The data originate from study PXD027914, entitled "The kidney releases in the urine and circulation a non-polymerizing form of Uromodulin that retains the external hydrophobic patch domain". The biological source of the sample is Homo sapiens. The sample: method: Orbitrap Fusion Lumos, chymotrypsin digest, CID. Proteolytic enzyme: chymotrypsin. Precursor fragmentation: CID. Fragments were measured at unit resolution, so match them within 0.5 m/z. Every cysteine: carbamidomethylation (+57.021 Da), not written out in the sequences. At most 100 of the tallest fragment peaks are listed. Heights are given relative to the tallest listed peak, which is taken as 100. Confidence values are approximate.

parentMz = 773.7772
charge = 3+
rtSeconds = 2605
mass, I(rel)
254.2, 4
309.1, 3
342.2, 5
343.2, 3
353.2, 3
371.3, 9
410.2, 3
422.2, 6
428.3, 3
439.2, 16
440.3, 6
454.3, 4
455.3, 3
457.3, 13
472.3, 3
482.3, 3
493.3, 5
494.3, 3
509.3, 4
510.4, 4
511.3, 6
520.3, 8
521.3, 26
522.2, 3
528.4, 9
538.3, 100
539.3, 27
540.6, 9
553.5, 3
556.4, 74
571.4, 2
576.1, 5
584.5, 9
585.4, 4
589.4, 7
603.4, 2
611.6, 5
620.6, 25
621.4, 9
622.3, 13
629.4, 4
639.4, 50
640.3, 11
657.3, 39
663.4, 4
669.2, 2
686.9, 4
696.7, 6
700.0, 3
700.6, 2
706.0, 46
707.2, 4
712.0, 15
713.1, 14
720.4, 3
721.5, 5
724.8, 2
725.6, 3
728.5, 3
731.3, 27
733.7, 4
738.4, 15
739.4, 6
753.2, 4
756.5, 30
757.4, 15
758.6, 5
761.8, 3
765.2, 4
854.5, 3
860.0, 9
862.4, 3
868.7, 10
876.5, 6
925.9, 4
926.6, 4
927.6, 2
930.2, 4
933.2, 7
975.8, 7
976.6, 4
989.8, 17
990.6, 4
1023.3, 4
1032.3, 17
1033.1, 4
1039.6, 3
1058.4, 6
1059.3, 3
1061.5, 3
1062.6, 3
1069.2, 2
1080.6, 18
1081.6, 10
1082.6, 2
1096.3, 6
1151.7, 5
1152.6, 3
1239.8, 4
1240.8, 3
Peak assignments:
- 854.5: y7
- 1080.6: y9
- 868.7: y15++
- 1032.3: y18++
- 731.3: y19+++
- 584.5: b5
- 528.4: b9++
- 1239.8: b11
- 620.6: b11++
- 989.8: b18++
- 706.0: b19+++
- 738.4: y13-H2O++
- 556.4: a5
- 585.4: b5 isotope
- 1081.6: y9 isotope
- 1240.8: b11 isotope
First choice: KKIVDQNTKLAPETKAVIHW
ID confidence: high
Formula: C106H175N29O29 | Monoisotopic mass: 2318.3111 Da | Mass error: -0.6 ppm | Matched intensity: 31% | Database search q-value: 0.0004 | Protein match: Carboxypeptidase E (CPE, P16870) | Location: 216-235 | Peptide ends: one end was not made by the enzyme | Order taken from the database: I3-D5, Q6-K9, L10-A11, P12-E13, T14-I18